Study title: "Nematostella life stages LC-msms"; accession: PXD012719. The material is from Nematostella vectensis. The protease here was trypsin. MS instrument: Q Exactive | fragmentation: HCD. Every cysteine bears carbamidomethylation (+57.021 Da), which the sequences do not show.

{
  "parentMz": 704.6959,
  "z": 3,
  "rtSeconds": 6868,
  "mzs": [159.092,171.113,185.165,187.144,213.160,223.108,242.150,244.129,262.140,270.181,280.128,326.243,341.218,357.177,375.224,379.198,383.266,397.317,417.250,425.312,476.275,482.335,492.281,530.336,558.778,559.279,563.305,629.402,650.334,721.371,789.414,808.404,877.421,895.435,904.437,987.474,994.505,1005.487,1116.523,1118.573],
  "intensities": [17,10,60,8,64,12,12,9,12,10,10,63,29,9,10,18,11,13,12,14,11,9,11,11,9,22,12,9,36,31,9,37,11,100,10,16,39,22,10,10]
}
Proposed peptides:
1. VIQLDGYDTLVSSASSTLDK | high
Calculated mass: 2111.0634 Da
Error: +1.2 ppm
Bond coverage: 14 of 19
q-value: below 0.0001
Protein match: VWFA domain-containing protein (NEMVEDRAFT_v1g202566, A7RV23)
Species: Nematostella vectensis
Marked peaks: 185.165 = a2 | 213.160 = b2 | 242.150 = int(IQ) | 244.129 = y2-H2O | 262.140 = y2 | 341.218 = b3 | 357.177 = int(QLD) | 375.224 = y3 | 476.275 = y4 | 563.305 = y5 | 650.334 = y6 | 721.371 = y7 | 789.414 = b7 | 808.404 = y8 | 877.421 = y9-H2O | 895.435 = y9 | 904.437 = b8 | 987.474 = b9-H2O | 994.505 = y10 | 1005.487 = b9 | 1118.573 = b10